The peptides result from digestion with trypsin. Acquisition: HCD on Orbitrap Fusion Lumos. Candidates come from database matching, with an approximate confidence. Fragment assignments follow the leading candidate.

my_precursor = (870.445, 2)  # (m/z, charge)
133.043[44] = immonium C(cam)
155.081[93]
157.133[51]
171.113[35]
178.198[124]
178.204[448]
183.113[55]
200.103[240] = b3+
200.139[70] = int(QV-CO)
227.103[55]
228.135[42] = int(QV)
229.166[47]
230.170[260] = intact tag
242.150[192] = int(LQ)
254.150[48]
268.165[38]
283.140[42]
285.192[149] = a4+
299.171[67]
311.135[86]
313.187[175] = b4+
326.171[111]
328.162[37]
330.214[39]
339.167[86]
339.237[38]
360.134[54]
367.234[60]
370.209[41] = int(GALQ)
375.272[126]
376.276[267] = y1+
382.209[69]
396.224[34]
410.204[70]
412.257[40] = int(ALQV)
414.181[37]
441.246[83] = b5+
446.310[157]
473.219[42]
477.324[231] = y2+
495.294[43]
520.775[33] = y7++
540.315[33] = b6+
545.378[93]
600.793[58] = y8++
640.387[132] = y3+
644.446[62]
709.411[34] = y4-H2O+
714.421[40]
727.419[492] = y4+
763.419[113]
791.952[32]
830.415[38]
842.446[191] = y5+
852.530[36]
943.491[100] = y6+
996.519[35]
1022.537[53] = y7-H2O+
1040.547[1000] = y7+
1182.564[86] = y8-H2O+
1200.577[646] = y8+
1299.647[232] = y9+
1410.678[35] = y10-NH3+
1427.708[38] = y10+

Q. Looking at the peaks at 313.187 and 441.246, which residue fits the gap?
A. Measured gap 128.059 versus residue mass 128.059: a match to glutamine (Q).

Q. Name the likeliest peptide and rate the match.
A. AGALQVC[+57.0215]PTDSYTK[+229.1629] [secure]

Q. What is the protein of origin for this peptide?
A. Talin-2 (Tln2, Q71LX4), residues 1846 to 1859.

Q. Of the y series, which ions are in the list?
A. y1, y2, y3, y4, y5, y6, y7, y8, y9 and y10.

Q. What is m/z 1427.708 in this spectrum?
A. That peak, m/z 1427.708, is y10+: the last 10 residues (QVCPTDSYTK), charge 1+.